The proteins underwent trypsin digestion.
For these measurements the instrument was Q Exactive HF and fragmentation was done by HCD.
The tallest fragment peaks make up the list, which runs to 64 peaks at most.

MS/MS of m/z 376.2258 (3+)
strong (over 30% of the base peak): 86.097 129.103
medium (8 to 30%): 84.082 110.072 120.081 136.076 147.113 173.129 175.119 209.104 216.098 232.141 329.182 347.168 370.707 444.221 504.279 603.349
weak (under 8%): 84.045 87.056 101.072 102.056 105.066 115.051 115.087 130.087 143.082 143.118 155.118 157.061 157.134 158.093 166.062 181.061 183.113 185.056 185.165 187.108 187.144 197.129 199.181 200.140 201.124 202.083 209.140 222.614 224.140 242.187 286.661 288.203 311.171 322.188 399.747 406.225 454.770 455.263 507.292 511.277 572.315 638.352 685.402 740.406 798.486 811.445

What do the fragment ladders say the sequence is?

Precursor: m/z 376.2258; charge: 3+; neutral mass: 1125.656 Da.

Reading from the C-terminal end, the y series starts at water plus a proton (19.018):
y1 175.119: +156.101 = R
y2 232.141: +57.022 = G
y3 347.168: +115.027 = perhaps D
y4 444.221: +97.053 = P
y5 572.315: +128.094 = K
y6 685.402: +113.087 = L/I
y7 798.486: +113.084 = L/I
Beyond the last y ion, up to the whole peptide (MH+): 328.18 = a stretch of undetermined residues

Here is the b series, read from the N-terminus and starting from a proton (1.007):
b2 201.124: +200.117 = tentatively L/I + S, or T + V, order unknown
b3 329.182: +128.058 = Q

Putting the steps together: [gap 200.117]QLLKP[gap 115.027]GR. This is not a full sequence. L = Leu or Ile.

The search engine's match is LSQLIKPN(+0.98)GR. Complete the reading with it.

200.117: LS, 200.116 by calculation
115.027: N(+0.98), 115.027 by calculation
Whole peptide: calculated 1125.651 Da, measured 1125.656.

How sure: 99%
Peak identities: y1 = 175.119; y2 = 232.141; y3 = 347.168; y4 = 444.221; y4++ = 222.614; y5 = 572.315; y5++ = 286.661; y6 = 685.402; y7 = 798.486; y7++ = 399.747; y9++ = 507.292; b2 = 201.124; b3 = 329.182; y1-NH3 = 158.093; y8-NH3++ = 455.263; b2-H2O = 183.113; b3-H2O = 311.171; a2 = 173.129; internal SQ = 216.098; internal IK = 242.187; immonium Q-NH3 = 84.045; immonium K-NH3 = 84.082; immonium L/I = 86.097; immonium Q = 101.072